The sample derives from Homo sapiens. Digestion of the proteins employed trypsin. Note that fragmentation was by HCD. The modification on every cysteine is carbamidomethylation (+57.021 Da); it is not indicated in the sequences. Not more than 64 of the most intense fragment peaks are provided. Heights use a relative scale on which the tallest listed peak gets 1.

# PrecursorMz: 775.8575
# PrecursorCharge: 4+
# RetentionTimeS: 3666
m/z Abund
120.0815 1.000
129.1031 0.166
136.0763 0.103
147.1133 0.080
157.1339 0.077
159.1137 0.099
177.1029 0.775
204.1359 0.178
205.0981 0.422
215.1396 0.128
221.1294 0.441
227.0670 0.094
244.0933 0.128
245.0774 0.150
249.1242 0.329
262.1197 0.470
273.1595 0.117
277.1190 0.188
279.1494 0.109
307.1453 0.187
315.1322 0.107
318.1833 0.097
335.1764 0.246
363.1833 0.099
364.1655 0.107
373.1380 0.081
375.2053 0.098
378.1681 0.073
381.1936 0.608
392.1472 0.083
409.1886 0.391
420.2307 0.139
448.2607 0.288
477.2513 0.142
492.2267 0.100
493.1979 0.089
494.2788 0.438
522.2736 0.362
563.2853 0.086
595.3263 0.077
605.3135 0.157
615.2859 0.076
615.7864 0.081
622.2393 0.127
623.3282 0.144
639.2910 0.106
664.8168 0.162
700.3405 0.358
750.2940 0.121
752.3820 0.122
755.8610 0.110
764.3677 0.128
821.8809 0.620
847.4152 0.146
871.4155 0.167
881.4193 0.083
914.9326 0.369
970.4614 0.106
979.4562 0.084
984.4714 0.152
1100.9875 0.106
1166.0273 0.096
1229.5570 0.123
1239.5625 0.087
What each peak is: 147.11 [y1 +K] | 204.14 [y2 +G] | 335.18 [y3 +M] | 448.26 [y4 +I] | 563.29 [y5 +D] | 700.34 [y6 +H] | 847.42 [y7 +F] | 984.47 [y8 +H] | 1229.56 [y10 +NM] | 615.29 [y10^2+] | 664.82 [y11^2+ +V] | 764.37 [y13^2+ +QA] | 821.88 [y14^2+ +D] | 871.42 [y15^2+ +V] | 914.93 [y16^2+ +S] | 1100.99 [y19^2+ +DEQ] | 205.10 [b2 +GF] | 262.12 [b3 +G] | 409.19 [b4 +F] | 522.27 [b5 +I] | 623.33 [b6 +T] | 129.10 [y1-H2O] | 755.86 [y13-NH3^2+] | 605.31 [b6-H2O] | 752.38 [b7-H2O] | 881.42 [b8-H2O] | 177.10 [a2] | 381.19 [a4] | 494.28 [a5] | 595.33 [a6] | 215.14 [int IT] | 221.13 [int TF-CO] | 227.07 [int ED-H2O] | 244.09 [int DQ] | 245.08 [int ED] | 249.12 [int TF] | 277.12 [int FE] | 315.13 [int DQA] | 318.18 [int GFI] | 373.14 [int DEQ] | 378.17 [int TFE] | 392.15 [int FED] | 493.20 [int TFED] | 120.08 [Imm-F] | 615.79 [y10^2+ M+1]
Best match: GFGFITFEDEQSVDQAVNMHFHDIMGK via the M+1 peak
Confidence in the match: fairly confident, 90%
Mods: none | Molecular formula: C138H199N35O43S2 | Explained intensity: 84% | Bond coverage: 20 of 26 | Source protein: DAZ-associated protein 1 (DAZAP1, Q96EP5) | Location: 155-181 | Species: Homo sapiens | Neutral mass: 3099.401 Da (M+1 peak)